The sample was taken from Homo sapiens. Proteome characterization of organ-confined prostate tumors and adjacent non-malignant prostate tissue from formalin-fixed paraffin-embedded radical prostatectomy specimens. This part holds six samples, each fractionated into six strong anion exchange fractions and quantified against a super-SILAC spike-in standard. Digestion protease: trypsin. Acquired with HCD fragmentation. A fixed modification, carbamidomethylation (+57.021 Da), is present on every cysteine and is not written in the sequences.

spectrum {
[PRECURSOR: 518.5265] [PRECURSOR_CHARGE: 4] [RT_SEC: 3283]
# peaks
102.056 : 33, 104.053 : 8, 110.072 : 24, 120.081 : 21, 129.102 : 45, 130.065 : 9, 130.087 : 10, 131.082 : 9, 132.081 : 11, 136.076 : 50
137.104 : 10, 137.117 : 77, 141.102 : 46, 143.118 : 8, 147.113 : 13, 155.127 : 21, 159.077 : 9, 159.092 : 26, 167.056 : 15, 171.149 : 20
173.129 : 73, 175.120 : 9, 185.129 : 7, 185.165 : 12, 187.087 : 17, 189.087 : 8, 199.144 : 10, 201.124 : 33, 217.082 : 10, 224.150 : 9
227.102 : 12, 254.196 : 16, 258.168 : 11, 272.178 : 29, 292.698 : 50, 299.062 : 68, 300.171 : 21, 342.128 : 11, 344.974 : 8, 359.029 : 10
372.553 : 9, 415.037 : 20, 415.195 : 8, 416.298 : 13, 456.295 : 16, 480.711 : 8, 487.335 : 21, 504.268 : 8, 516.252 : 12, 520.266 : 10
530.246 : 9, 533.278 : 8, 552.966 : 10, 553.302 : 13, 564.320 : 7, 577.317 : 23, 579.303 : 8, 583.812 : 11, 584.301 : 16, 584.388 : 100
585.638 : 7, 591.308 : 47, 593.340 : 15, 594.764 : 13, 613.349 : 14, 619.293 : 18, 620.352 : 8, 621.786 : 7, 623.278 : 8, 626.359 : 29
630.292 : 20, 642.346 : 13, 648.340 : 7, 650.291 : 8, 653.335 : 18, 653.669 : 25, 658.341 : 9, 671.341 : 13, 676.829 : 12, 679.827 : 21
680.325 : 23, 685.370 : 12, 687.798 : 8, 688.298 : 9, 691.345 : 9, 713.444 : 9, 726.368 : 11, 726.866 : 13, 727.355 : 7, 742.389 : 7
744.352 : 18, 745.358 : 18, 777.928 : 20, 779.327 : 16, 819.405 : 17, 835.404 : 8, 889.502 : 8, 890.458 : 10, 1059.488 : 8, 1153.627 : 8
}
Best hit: LWN[+0.9840]TKHHPEDVEPALRK
Estimated confidence: very high, 99%
Chemical formula: C93H143N27O27
Monoisotopic mass: 2070.0647 Da
Error: +5.9 ppm
Intensity explained: 36%
Bond coverage: 10 of 16
Observed mass: 2070.077 Da
Order taken from the database: T4-H7, P8-D10, L15-R16
Fragment annotation: y5 (584.39), y5^2+ (292.70), y15^3+ (591.31), y1-H2O (129.10), imm E (102.06), a2 (272.18), imm W (159.09), y16^3+ isotope (653.67), imm H (110.07), y10^2+ (577.32), b11^2+ isotope (680.33), b11^2+ (679.83), b2 (300.17), y4 (487.34), b10^2+ (630.29), b12^2+ (744.35), y16^3+ (653.34), y3 (416.30), y14^3+ isotope (553.30), y1 (147.11), internal-PED (342.13), y14^3+ (552.97), y1-NH3 (130.09), internal-TKHH (504.27), b3 (415.20), y10 (1153.63), b10-NH3^2+ (621.79)